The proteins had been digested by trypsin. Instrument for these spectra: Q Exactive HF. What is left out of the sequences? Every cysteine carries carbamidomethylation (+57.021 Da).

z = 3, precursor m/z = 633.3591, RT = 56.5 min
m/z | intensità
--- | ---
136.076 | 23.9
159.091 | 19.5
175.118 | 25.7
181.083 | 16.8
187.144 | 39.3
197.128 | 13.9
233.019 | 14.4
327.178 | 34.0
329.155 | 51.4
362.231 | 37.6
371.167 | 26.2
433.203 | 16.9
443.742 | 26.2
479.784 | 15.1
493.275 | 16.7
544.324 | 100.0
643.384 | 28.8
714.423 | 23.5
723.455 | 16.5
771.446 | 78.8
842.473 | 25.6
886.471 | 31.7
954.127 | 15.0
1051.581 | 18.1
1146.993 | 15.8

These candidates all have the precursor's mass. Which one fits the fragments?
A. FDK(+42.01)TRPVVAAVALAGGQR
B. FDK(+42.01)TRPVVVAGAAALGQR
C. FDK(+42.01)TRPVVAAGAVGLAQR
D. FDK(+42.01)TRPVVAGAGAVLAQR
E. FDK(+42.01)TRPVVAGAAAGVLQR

Answer: C
How many b and y ions match? 7 for A, 6 for B, 10 for C, 7 for D and 8 for E.

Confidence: 98%
Fragment assignments: 175.118 [y1] | 197.128 [internal PV] | 433.203 [b3] | 443.742 [b7++] | 493.275 [b8++] | 544.324 [y5] | 643.384 [y6] | 714.423 [y7] | 771.446 [y8] | 842.473 [y9] | 886.471 [b7]